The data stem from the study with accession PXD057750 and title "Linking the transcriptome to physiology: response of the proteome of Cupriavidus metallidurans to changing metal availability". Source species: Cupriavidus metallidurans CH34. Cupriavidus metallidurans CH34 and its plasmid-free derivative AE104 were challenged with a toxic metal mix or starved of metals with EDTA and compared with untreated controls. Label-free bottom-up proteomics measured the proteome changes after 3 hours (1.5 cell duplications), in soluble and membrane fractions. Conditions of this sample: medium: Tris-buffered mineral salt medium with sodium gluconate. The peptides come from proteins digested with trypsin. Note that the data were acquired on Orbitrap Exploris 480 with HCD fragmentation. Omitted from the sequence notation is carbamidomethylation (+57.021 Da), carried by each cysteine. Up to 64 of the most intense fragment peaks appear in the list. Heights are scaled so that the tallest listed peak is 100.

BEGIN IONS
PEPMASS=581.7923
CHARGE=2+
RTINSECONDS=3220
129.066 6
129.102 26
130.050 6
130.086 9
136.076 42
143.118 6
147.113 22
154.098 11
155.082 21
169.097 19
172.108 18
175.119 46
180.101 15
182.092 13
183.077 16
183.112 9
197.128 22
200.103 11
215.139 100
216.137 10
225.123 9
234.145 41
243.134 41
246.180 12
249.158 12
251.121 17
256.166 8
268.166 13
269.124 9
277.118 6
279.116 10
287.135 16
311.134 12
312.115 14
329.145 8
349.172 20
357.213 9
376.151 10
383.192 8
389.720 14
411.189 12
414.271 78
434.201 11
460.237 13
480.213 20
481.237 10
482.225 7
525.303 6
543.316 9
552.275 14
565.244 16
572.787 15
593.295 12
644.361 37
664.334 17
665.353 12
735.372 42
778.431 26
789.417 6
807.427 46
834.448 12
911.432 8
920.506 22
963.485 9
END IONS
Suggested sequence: QAEVAALMDSK
Estimated confidence: 99%
Lower-ranked matches: none
Mods: none; Mass error: +0.1 ppm; Matched intensity: 34%; Backbone bonds with an ion: 9 of 10; From protein: Tetratricopeptide TPR_2 repeat protein (Rmet_0292, Q1LRP8); Residues: 452-462; Neutral mass: 1161.570 Da; Order not shown by the fragments: Q1-A2
Matched peaks:
735.372	y7
234.145	y2
129.102	y1-H2O
147.113	y1
480.213	y4
349.172	y3
172.108	a2
664.334	y6
183.077	b2-NH3
572.787	precursor-H2O 2+
552.275	b6-H2O
312.115	b3-NH3
182.092	b2-H2O
593.295	y5
311.134	b3-H2O
834.448	y8
411.189	b4-NH3
200.103	b2
481.237	b5-H2O
216.137	y2-H2O
963.485	y9
130.086	y1-NH3
911.432	b9-H2O
256.166	internal AAL
329.145	b3
482.225	b5-NH3